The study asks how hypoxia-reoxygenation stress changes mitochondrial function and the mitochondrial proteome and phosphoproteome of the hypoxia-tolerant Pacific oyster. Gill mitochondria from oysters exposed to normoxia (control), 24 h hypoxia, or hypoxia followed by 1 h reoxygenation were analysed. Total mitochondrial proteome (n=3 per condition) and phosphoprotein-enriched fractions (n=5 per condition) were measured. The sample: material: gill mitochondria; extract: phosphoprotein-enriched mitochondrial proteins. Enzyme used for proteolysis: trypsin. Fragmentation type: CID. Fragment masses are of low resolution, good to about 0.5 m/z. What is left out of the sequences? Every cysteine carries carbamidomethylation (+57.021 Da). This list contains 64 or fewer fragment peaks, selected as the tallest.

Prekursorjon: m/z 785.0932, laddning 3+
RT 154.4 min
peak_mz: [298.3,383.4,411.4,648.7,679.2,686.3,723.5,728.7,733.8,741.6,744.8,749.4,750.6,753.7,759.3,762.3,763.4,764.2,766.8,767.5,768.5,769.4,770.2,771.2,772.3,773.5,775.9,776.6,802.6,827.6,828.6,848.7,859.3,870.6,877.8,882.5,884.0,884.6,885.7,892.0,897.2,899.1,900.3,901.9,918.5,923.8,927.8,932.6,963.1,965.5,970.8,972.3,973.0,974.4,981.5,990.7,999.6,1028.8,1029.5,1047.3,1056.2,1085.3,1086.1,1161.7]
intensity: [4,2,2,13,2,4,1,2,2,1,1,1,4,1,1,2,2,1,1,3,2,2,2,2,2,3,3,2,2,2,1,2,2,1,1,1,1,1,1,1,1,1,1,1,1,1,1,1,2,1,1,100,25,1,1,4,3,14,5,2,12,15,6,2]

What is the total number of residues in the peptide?
20 residues in total.

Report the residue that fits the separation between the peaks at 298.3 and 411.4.
The gap equals 113.1 and corresponds to leucine or isoleucine (L/I), which has a residue mass of 113.1.

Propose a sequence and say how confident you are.
LAILPELFTTECHPPIFVQK [99%]

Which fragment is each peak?
298.3 = b3; 411.4 = b4; 648.7 = y16 3+; 750.6 = b7; 802.6 = y13 2+; 972.3 = y16 2+; 990.7 = b17 2+; 1028.8 = y17 2+; 1085.3 = y18 2+

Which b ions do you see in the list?
b3, b4, b7 and b17.

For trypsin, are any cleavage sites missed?
Missed sites: 0.

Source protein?
omega-amidase (A0A8W8MGV4), residues 39 to 58; it is shared, with other genes numbering 1.

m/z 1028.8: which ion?
The peak at m/z 1028.8 comes from y17 2+, that is, the last 17 residues (LPELFTTECHPPIFVQK), charge 2+.